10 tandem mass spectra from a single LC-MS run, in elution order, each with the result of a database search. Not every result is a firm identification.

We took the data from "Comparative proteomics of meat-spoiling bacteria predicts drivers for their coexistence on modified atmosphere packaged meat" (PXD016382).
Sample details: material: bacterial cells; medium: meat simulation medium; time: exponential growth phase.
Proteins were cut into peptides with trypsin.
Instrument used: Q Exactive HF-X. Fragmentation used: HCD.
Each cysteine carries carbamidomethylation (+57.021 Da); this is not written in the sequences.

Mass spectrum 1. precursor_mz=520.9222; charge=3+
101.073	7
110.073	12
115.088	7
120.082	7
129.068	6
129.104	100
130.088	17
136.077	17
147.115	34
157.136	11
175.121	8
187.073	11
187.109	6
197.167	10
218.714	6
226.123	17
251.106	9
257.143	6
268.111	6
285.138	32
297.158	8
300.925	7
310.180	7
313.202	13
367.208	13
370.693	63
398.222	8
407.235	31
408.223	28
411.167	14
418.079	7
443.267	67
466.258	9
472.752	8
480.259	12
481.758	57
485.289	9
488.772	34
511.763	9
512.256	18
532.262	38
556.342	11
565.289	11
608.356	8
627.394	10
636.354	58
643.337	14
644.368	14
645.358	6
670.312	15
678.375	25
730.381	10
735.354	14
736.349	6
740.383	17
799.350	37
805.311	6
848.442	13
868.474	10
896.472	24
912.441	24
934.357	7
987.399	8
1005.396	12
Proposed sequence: EPHPDDDQAIPQAK (confidence 90%)
Formula: C66H101N19O25 | Calculated monoisotopic mass: 1559.7216 Da | Bonds covered: 4 of 13 | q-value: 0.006 | Source protein: YihY/virulence factor BrkB family protein (RAK27_00485, A0AAW9JNS0) | Organism: Carnobacterium maltaromaticum | Order not shown by the fragments: E1-Q8, P11-A13
Fragment assignments:
Imm-Q 101.073
Imm-H 110.073
y1-18 129.104
y1-17 130.088
y1 147.115
y4 443.267
y5 556.342
y6 627.394
b8 934.357
b9-18 987.399
b9 1005.396
Likely interfering peptide: GVRPPEPYK, 2+, precursor 521.80. Ions: y2 310.180, b3 313.202, y3 407.235, b6 636.354, y6 730.381, b8 896.472

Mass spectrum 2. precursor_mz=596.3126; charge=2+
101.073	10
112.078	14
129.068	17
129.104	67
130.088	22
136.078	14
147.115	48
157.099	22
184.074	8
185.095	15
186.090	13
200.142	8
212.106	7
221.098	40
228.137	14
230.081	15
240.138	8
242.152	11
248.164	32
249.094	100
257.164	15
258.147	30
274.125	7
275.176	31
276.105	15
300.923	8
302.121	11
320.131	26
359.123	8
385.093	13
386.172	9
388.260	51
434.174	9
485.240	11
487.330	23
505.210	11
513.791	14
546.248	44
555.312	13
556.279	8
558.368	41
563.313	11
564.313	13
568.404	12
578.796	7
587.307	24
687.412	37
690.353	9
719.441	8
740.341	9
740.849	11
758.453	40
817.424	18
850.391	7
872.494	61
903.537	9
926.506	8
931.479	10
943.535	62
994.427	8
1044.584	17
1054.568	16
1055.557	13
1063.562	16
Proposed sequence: M[+15.9949]TANAEAVLQK (confidence 99%)
Formula: C49H86N14O18S | Calculated monoisotopic mass: 1190.5965 Da | Bonds covered: 10 of 10 | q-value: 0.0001 | Source protein: Serine--tRNA ligase (serS, A0AAW9K892) | Organism: Carnobacterium maltaromaticum | Order not shown by the fragments: none
Fragment assignments:
Imm-Q 101.073
y1-18 129.104
y1-17 130.088
y1 147.115
b2-64 185.095
int. AN 186.090
a2 221.098
int. LQ 242.152
b2 249.094
y2-18 257.164
y2-17 258.147
y2 275.176
b3-18 302.121
b3 320.131
int. ANAE 386.172
y3 388.260
b4 434.174
y4 487.330
b5 505.210
y10-18^2 513.791
y5 558.368
prec-64^2 564.313
prec-18^2 587.307
y6 687.412
y7 758.453
y8 872.494
y9-17 926.506
y9 943.535
y10 1044.584

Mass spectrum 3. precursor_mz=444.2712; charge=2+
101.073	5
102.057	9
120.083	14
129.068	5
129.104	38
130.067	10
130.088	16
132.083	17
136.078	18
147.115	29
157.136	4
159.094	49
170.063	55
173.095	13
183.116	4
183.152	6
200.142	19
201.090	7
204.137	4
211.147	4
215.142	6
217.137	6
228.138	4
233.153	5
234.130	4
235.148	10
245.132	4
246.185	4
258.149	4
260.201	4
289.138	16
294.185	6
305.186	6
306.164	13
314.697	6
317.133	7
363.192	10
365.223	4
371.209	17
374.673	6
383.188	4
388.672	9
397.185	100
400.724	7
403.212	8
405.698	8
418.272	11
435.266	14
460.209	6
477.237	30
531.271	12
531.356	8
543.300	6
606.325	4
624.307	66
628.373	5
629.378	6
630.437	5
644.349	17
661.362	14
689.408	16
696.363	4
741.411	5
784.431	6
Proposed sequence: QEVLATVK (confidence 85%); LDQILTGK (confidence 5%)
Formula: C39H70N10O13 | Calculated monoisotopic mass: 886.5124 Da | Bonds covered: 4 of 7 | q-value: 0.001 | Source protein: Energy-coupling factor ABC transporter ATP-binding protein (RAK27_12350, A0AAW9K4F4) | Organism: Carnobacterium maltaromaticum | Order not shown by the fragments: Q1-V3, A5-T6
Fragment assignments (first sequence):
a1 101.073
Imm-E 102.057
y1-18 129.104
y1-17 130.088
y1 147.115
y2 246.185
y4 418.272
prec-18^2 435.266
y5 531.356

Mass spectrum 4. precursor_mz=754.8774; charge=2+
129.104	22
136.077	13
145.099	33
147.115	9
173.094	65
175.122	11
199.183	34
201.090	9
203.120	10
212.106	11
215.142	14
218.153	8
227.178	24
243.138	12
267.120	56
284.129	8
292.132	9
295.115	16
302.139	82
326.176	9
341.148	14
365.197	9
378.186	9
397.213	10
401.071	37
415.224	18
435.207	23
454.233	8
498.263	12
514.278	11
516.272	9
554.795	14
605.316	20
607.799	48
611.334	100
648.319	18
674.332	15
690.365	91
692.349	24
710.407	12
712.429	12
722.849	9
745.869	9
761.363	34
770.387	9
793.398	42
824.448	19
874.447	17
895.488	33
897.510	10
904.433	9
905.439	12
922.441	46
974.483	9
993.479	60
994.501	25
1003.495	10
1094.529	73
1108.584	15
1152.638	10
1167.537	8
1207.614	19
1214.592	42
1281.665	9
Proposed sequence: TAELTAETSGLGCAK (confidence 99%)
Formula: C61H105N17O25S | Calculated monoisotopic mass: 1507.7188 Da | Bonds covered: 12 of 14 | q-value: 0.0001 | Source protein: UPF0210 protein RAK27_07590 (RAK27_07590, A0AAW9K5K6) | Organism: Carnobacterium maltaromaticum | Order not shown by the fragments: T1-A2, G10-L11
Fragment assignments:
y1-18 129.104
a2 145.099
y1 147.115
b2 173.094
int. AE 201.090
int. LT 215.142
y2 218.153
int. EL 243.138
b3-18 284.129
b3 302.139
y3 378.186
b4-18 397.213
b4 415.224
y4 435.207
b5-18 498.263
b5 516.272
y6 605.316
y7-18 674.332
y7 692.349
prec-18^2 745.869
y8 793.398
b9 904.433
y9 922.441
y10 993.479
y11 1094.529
y12 1207.614
Likely interfering peptide: ILEGTVANVPPQGGR, 2+, precursor 754.43. Ions: y1 175.122, b2 227.178, y5 514.278, y6 611.334, y7 710.407, y8 824.448, y9 895.488, b9 897.510, y13 1281.665

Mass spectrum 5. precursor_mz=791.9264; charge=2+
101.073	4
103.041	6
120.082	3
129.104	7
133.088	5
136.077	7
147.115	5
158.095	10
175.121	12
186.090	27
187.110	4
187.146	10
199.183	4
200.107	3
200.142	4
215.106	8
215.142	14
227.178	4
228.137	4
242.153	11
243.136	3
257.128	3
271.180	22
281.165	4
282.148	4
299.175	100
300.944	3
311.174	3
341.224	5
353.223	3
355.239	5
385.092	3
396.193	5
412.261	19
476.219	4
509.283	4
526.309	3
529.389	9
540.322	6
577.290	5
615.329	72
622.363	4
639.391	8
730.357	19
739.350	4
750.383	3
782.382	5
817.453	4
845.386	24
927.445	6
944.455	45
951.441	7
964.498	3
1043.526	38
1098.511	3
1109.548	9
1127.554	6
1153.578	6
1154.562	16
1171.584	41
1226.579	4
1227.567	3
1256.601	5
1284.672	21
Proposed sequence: NALIQVVDDPNGTAR (confidence 99%)
Formula: C66H111N21O24 | Calculated monoisotopic mass: 1581.8111 Da | Bonds covered: 9 of 14 | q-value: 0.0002 | Source protein: Penicillin-binding transpeptidase domain-containing protein (RAK27_00965, A0AAW9JLF4) | Organism: Carnobacterium maltaromaticum | Order not shown by the fragments: N1-A2, P10-A14
Fragment assignments:
Imm-Q 101.073
a2 158.095
y1 175.121
b2 186.090
int. VD-28 187.110
int. LI-28 199.183
int. QV-28 200.142
int. VD 215.106
int. LI 227.178
int. QV 228.137
int. IQ 242.153
a3 271.180
b3-18 281.165
b3-17 282.148
b3 299.175
int. IQV 341.224
int. LIQ 355.239
b4 412.261
b5 540.322
y11-18^2 577.290
y6 615.329
b6-17 622.363
b6 639.391
y7 730.357
y8 845.386
y9 944.455
y10 1043.526
y11-18 1153.578
y11-17 1154.562
y11 1171.584
y12 1284.672

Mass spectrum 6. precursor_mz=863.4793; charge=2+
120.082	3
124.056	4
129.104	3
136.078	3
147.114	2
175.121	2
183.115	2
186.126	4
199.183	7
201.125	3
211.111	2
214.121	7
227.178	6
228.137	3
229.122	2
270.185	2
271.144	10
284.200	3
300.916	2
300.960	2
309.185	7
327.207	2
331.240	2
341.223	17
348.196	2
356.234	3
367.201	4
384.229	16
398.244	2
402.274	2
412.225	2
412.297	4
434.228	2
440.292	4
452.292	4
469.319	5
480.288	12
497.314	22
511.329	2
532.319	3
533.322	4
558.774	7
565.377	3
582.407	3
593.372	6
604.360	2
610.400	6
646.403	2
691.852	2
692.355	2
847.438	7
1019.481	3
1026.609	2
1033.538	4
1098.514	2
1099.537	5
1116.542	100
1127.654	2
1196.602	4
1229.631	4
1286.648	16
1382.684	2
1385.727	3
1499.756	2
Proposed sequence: IINVGIPGDTTNGGLER (confidence 90%)
Formula: C73H124N22O26 | Calculated monoisotopic mass: 1724.9057 Da | Bonds covered: 8 of 16 | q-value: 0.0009 | Source protein: GDSL-type esterase/lipase family protein (RAK27_09935, A0AAW9JQN1) | Organism: Carnobacterium maltaromaticum | Order not shown by the fragments: G8-D9, T10-E16
Fragment assignments:
y1 175.121
int. NV-28 186.126
a2 199.183
int. NV 214.121
b2 227.178
int. IN 228.137
int. VGI 270.185
int. NVG 271.144
int. INV 327.207
b3 341.223
int. INVG 384.229
a4 412.297
b4 440.292
a5 469.319
b5-17 480.288
b5 497.314
y11^2 558.774
a6 582.407
b6-17 593.372
b6 610.400
y8 847.438
y10 1019.481
y11 1116.542
y12 1229.631
y13 1286.648
y14 1385.727
y15 1499.756

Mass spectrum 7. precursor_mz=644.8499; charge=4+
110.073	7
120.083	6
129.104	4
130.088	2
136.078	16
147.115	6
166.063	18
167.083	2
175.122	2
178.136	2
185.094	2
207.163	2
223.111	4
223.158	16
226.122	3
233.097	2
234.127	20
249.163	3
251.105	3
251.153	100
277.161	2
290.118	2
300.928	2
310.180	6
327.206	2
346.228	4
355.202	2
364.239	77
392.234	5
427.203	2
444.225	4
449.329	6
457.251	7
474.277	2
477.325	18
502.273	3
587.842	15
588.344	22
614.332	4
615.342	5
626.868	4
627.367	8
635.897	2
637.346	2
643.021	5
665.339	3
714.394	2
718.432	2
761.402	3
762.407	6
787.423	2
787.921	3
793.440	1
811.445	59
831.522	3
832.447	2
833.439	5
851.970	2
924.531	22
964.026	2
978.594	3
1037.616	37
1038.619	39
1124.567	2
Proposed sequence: EMLYIPQKPYLFHDTLANNIR (confidence 60%)
Fragment assignments:
Imm-H 110.073
Imm-F 120.083
Imm-Y 136.078
y1 175.122
a2 233.097
y7-18^2 392.234
b8^2 502.273
y16^3 643.021
b12^2 762.407
y13^2 787.423
y13^2 iso1 787.921
y16^2 964.026
Likely interfering peptide: LHLIPSGIFYK, 2+, precursor 644.38. Ions: y1 147.115, b2 251.153, y2 310.180, b3 364.239, y3 457.251, b4 477.325, y6 714.394, b7 718.432, y7 811.445, b8 831.522, y8 924.531, b9 978.594, y9 1037.616

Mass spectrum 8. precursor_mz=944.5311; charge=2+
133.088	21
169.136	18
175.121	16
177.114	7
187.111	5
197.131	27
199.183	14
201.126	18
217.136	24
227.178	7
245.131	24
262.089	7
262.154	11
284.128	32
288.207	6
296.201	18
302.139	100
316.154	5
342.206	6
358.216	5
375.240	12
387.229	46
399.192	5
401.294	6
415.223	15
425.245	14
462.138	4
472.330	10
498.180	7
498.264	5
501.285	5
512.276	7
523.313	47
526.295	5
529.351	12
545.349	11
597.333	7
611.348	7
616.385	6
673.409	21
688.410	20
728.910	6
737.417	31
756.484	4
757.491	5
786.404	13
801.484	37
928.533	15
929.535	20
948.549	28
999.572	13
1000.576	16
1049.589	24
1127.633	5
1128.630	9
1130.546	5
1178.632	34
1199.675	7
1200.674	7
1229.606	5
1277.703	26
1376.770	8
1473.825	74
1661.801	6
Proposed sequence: VSDIPVVETFQGAGIISR (confidence 90%)
Formula: C84H138N22O27 | Calculated monoisotopic mass: 1887.0102 Da | Bonds covered: 13 of 17 | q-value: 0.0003 | Source protein: Acetolactate synthase AlsS (alsS, A0AAW9KDF4) | Organism: Carnobacterium maltaromaticum | Order not shown by the fragments: V1-S2, T9-Q11, G14-I15
Fragment assignments:
int. PV-28 169.136
y1 175.121
b2 187.111
int. PV 197.131
int. II-28 199.183
int. IS 201.126
int. II 227.178
y2 262.154
b3-18 284.128
int. PVV 296.201
b3 302.139
int. SDI 316.154
y3-17 358.216
y3 375.240
a4 387.229
b4 415.223
int. DIPV 425.245
b5 512.276
int. PVVET 526.295
y5 545.349
b6 611.348
y6 616.385
y7 673.409
y14-17^2 728.910
y14^2 737.417
y10 1049.589
y11 1178.632
y12 1277.703
y13 1376.770
y14 1473.825

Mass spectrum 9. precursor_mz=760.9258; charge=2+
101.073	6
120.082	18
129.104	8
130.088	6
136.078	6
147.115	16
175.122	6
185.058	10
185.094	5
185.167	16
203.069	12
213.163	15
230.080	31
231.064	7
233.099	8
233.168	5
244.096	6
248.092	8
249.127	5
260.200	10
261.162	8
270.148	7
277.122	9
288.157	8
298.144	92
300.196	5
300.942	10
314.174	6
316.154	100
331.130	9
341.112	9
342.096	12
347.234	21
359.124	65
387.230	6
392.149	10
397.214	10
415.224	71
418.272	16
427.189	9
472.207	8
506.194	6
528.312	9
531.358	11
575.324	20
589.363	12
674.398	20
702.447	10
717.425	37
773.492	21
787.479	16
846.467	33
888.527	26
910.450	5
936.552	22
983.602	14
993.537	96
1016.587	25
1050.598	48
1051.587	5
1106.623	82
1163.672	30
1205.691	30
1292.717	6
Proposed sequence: DSIVIFEGELASLK (confidence 99%)
Formula: C69H113N15O23 | Calculated monoisotopic mass: 1519.8134 Da | Bonds covered: 11 of 13 | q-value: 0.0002 | Order not shown by the fragments: D1-S2, G8-E9
Fragment assignments:
Imm-F 120.082
y1-18 129.104
y1-17 130.088
y1 147.115
b2-18 185.058
int. IV-28 185.167
b2 203.069
int. IV 213.163
int. IF-28 233.168
int. FE-28 249.127
y2 260.200
int. IF 261.162
int. FE 277.122
a3 288.157
b3-18 298.144
int. SIV 300.196
int. ELA 314.174
b3 316.154
y3 347.234
a4 387.230
b4-18 397.214
b4 415.224
y4 418.272
b5 528.312
y5 531.358
y7 717.425
y8 846.467
y9 993.537
y10 1106.623
y11 1205.691

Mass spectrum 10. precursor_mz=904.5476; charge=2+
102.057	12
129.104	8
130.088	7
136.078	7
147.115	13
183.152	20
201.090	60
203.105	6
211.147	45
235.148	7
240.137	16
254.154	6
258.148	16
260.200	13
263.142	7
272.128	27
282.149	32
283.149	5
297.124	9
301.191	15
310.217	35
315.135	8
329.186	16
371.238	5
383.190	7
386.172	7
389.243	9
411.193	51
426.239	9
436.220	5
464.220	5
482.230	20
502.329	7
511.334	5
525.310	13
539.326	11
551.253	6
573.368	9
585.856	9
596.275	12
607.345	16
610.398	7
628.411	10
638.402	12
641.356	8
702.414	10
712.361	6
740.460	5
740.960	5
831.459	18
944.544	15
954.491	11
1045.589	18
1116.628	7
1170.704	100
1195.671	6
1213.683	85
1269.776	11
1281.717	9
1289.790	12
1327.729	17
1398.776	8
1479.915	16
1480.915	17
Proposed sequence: LSGAPIVPAVFQGPLTIK (confidence 90%)
Formula: C86H142N20O22 | Calculated monoisotopic mass: 1807.0608 Da | Bonds covered: 8 of 17 | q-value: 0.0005 | Source protein: 1-acyl-sn-glycerol-3-phosphate acyltransferase (RAK27_05735, A0AAW9JXD2) | Organism: Carnobacterium maltaromaticum | Order not shown by the fragments: L1-G3, P8-Q12, G13-T16
Fragment assignments:
y1-18 129.104
y1-17 130.088
y1 147.115
b3-18 240.137
b3 258.148
y2 260.200
a4 301.191
int. PIV 310.217
b4 329.186
b5 426.239
a6 511.334
b6 539.326
y11^2 585.856
y6-18 610.398
y6 628.411
b7 638.402
y14^2 740.460
y14^2 iso1 740.960
y11 1170.704
y12 1269.776
y14 1479.915
y14 iso1 1480.915